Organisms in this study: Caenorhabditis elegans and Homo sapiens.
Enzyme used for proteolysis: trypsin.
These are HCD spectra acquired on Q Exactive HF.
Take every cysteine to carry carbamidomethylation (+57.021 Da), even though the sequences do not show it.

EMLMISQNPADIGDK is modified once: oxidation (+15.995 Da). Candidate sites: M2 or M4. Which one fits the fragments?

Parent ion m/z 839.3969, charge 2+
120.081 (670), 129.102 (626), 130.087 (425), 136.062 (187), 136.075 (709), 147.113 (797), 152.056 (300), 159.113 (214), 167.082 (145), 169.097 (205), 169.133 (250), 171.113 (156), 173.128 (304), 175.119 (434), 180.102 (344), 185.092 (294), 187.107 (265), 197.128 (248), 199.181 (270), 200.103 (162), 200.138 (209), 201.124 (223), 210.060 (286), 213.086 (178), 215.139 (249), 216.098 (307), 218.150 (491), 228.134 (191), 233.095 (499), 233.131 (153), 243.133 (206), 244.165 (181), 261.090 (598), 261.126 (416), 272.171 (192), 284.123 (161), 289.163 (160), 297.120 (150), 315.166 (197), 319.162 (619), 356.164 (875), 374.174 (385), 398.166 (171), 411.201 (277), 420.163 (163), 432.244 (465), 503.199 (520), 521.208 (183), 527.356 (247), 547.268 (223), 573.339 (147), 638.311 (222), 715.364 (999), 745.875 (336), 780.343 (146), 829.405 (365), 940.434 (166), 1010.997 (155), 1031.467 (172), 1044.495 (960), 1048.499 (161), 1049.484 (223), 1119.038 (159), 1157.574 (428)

The evidence from b2+ at 261.090 and b3+ at 374.174 fits M4 and not M2. Assigned site M4: EMLM(ox)ISQNPADIGDK.

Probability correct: 99%
Peak identities:
ion	m/z
y1+	147.113
y3+	319.162
y4+	432.244
y5+	547.268
y7+	715.364
y8+	829.405
y10+	1044.495
y11+	1157.574
b2+	261.090
b3+	374.174
b4+	521.208
y1-H2O+	129.102
y1-NH3+	130.087
y9-NH3+	940.434
b3-H2O+	356.164
b4-H2O+	503.199
a2+	233.095
int PA	169.097
int IG	171.113
int IS-CO	173.128
int IS	201.124
int SQ	216.098
int LM(ox)-CO	233.131
int LM(ox)	261.126
int PAD	284.123
int NPAD	398.166
int QNPA	411.201